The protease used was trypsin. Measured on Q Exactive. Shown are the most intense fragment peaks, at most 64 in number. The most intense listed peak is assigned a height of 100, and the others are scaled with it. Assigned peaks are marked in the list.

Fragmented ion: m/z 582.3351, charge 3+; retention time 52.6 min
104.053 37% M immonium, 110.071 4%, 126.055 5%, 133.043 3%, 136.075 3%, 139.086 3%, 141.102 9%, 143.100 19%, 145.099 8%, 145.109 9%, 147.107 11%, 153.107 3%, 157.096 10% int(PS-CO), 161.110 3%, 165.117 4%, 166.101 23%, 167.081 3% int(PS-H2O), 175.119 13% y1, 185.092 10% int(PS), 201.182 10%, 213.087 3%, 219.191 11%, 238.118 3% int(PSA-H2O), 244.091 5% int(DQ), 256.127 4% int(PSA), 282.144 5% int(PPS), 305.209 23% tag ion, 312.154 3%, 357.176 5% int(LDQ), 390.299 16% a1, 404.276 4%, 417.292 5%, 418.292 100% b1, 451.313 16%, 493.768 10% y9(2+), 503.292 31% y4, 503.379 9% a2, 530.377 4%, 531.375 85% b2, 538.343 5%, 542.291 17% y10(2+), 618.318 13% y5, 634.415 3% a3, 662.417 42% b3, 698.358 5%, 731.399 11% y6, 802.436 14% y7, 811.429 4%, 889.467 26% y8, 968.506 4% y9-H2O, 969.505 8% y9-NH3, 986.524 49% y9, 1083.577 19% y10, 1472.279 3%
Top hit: [iTRAQ8plex]-IIMPPSALDQLSR
Chance of being right: 99%
Elemental formula: C70[13C]7H133N20[15N]O22S
Calculated mass: 1743.9860 Da
Matched intensity: 76%